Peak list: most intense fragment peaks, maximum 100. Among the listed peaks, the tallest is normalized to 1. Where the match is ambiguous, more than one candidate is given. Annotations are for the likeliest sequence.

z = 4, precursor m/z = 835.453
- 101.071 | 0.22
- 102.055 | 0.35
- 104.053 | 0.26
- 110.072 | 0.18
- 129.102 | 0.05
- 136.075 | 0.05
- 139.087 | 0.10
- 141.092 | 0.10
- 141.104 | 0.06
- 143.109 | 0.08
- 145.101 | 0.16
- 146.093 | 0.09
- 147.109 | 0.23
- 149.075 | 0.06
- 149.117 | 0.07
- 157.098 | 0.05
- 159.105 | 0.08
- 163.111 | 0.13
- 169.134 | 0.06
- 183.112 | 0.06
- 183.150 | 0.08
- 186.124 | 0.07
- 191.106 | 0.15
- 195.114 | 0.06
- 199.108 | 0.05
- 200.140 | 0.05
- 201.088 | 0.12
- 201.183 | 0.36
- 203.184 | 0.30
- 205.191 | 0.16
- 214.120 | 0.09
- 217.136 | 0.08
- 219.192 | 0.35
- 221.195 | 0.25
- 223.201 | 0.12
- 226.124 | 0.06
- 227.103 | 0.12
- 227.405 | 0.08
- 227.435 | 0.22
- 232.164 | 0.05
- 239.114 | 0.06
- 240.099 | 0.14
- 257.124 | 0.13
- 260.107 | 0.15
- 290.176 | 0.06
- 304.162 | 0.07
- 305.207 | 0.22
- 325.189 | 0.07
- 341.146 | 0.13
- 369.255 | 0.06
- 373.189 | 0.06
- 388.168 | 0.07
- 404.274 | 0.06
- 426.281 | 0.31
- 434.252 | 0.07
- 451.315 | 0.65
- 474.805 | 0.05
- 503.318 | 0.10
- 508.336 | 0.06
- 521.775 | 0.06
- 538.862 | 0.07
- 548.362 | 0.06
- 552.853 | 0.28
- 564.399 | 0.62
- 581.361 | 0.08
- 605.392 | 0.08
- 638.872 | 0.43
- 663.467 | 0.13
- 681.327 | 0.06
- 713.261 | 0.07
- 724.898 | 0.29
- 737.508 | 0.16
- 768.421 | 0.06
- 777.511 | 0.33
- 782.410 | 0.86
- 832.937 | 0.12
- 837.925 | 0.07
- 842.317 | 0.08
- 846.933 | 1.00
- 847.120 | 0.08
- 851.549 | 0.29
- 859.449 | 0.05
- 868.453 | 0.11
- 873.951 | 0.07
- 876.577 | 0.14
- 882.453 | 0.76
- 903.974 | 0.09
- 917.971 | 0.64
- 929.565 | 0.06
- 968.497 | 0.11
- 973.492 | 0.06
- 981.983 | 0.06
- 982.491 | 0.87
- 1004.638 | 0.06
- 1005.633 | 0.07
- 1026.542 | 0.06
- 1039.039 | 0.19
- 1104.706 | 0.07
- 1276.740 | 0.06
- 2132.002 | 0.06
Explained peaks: 101.071 -> immonium Q, 102.055 -> immonium E, 104.053 -> immonium M, 369.255 -> b1^2+, 373.189 -> int(LMQ), 426.281 -> b2^2+, 451.315 -> y1, 474.805 -> b3^2+, 503.318 -> b4^2+, 552.853 -> b5^2+, 564.399 -> y2, 581.361 -> b6^2+, 663.467 -> y3, 737.508 -> b1, 777.511 -> y4, 837.925 -> b11-NH3^2+, 851.549 -> b2, 876.577 -> y5, 973.492 -> b14-NH3^2+, 981.983 -> b14^2+, 1004.638 -> y6, 1005.633 -> b4, 1104.706 -> b5
ID: (itraq8)-K(itraq8)NPGVGNGDDEAAELMQQVNVLK(itraq8), probability 99%
Elemental formula: C122[13C]21H240N39[15N]3O46S
Share of listed intensity explained: 27%
Bond coverage: 13 of 22
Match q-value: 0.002
Species: Capra hircus

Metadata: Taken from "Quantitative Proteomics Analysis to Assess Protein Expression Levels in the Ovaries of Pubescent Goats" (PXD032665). Species: Capra hircus. For digestion, trypsin was used. Acquired on Q Exactive HF.